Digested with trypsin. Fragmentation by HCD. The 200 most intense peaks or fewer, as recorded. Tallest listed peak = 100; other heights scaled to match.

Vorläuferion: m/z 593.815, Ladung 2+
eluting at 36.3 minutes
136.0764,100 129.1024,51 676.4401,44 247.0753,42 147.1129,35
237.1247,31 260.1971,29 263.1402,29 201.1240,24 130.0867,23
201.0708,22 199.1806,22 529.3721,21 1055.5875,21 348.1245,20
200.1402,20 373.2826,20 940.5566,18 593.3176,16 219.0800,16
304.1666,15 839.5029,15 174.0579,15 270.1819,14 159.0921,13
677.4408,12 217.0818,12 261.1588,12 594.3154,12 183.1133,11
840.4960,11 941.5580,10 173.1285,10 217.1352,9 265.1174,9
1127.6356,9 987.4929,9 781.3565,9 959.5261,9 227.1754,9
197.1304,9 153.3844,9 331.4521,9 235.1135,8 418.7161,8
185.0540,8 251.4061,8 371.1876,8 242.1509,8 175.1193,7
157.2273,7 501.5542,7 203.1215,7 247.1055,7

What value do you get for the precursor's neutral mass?
1185.615 Da, where the mass equals 2 times (m/z − 1.00728).

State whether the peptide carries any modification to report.
No, none to report.

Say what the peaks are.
{"129.1024": "y1-H2O", "130.0867": "y1-NH3", "136.0764": "immonium Y", "147.1129": "y1", "199.1806": "int IL-CO", "217.0818": "int DT", "219.0800": "a2", "227.1754": "int IL", "237.1247": "int TY-CO", "247.0753": "b2", "260.1971": "y2", "265.1174": "int TY", "270.1819": "int GVI", "304.1666": "int FGV", "348.1245": "b3", "373.2826": "y3", "529.3721": "y5", "676.4401": "y6", "677.4408": "y6+i", "839.5029": "y7", "940.5566": "y8", "941.5580": "y8+i", "1055.5875": "y9"}

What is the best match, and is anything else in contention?
MDTYFGVILK
How sure: 0.99

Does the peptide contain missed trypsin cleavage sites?
Zero.

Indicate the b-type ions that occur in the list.
b2 and b3.

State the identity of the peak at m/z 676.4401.
The peak at m/z 676.4401 is assigned to y6, which represents the last 6 residues (FGVILK), charge 1+.